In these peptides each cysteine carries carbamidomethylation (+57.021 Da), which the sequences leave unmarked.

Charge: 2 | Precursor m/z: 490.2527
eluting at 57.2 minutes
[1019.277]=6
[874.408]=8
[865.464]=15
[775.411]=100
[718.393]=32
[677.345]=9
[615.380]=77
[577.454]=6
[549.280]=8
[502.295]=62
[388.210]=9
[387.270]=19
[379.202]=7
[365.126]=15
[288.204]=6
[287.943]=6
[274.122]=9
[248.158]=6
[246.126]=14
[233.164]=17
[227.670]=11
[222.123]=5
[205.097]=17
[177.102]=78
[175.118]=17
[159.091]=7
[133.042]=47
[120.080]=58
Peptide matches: {"GFCLDVIR": "very strong"}
Formula: C43H70N12O12S
Monoisotopic mass: 978.4957 Da
Mass error: -4.9 ppm
Intensity explained: 80%
Backbone bonds with an ion: 6 of 7
Protein's organism: Homo sapiens
Neutral mass: 978.491 Da
Order not shown by the fragments: G1-F2
Fragment ions:
120.080,immonium F
133.042,immonium C(cam)
175.118,y1
177.102,a2
205.097,b2
246.126,int CL-CO
274.122,int CL
288.204,y2
365.126,b3
379.202,y6-H2O^2+
387.270,y3
388.210,y6^2+
502.295,y4
615.380,y5
775.411,y6

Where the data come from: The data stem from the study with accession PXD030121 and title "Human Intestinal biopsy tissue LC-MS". The sample was taken from Homo sapiens. Sample conditions: material: colon biopsy tissue; clinical group: severe ulcerative colitis; treatment: none (no infliximab history). The peptides come from proteins digested with trypsin. Recorded with HCD fragmentation (instrument: Orbitrap Exploris 480).